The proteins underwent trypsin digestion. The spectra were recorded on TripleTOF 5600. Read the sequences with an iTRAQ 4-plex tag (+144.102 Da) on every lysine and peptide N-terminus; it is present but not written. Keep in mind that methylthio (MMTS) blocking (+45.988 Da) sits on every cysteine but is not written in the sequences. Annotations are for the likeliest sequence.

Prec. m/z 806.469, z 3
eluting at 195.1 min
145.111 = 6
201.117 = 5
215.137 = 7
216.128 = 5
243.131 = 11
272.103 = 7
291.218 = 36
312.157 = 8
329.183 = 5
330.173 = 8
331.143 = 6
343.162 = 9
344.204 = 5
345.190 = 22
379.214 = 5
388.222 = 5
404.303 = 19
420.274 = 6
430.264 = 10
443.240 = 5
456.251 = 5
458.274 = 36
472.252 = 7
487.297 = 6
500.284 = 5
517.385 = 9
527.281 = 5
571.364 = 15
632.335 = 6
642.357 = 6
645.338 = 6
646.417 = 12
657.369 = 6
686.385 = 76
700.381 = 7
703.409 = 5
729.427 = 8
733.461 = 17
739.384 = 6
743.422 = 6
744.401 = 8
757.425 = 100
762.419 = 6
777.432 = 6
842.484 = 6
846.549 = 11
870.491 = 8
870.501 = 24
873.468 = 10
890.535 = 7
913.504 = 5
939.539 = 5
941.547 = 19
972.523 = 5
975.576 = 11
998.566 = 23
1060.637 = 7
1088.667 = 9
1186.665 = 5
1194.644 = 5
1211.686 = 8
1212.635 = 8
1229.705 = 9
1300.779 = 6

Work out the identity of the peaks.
[(145.111, "cleaved tag"), (291.218, "y1"), (345.190, "b2"), (404.303, "y2"), (458.274, "b3"), (517.385, "y3"), (571.364, "b4"), (646.417, "y4"), (686.385, "b5"), (729.427, "a6"), (733.461, "y5"), (757.425, "b6"), (846.549, "y6"), (870.501, "b7"), (941.547, "b8"), (975.576, "y7"), (998.566, "b9"), (1088.667, "y8"), (1212.635, "b11-H2O")]

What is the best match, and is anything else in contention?
AEILDAIAGMTVLELSELIK [confident]